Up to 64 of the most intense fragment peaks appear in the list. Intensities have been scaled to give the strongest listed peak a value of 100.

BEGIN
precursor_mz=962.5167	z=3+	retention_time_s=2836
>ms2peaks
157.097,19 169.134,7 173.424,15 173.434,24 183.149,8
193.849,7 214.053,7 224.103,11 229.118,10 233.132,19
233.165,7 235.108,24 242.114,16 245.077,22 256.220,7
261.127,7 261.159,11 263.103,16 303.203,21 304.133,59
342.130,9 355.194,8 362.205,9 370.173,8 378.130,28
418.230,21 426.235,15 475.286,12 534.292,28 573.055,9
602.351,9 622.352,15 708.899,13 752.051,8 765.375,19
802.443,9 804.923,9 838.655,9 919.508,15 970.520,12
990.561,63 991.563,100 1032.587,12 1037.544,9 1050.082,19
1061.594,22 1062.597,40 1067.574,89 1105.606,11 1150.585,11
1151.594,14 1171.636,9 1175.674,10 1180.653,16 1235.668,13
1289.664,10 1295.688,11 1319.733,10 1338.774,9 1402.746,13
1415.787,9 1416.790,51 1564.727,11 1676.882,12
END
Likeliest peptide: GVM[Oxidation]LGANQPVILHMLDIPPAAEALN[Deamidated]GVK
Certainty: good, 90%
Modifications: oxidation on M3 and deamidation on N25
Elemental formula: C128H213N33O38S2
Theoretical neutral mass: 2884.5191 Da
Matched intensity: 29%
Cleavages seen: 11 of 27
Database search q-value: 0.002
Protein match: Malate dehydrogenase, cytoplasmic (NR1, Q9SML8)
Stretches of unproven order: G1-V2, L4-Q8, P9-L12, H13-L15, P19-E22, A23-L24, G26-K28
Matched peaks: y3 +GVK = 303.203, y4 +N[Deamidated] = 418.230, y6 +AL = 602.351, y10 = 970.520, y11 +P = 1067.574, y11++ = 534.292, y12 +I = 1180.653, y13 +D = 1295.688, y16 +HML = 1676.882, y20++ = 1050.082, b2 +GV = 157.097, b3 +M[Oxidation] = 304.133, y21-NH3++ = 1105.606, b11-CH4SO = 1032.587

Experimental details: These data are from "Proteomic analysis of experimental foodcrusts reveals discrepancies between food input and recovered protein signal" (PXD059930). Digestion enzyme: trypsin. The mass spectrometer used was Orbitrap Fusion, with HCD as the fragmentation method.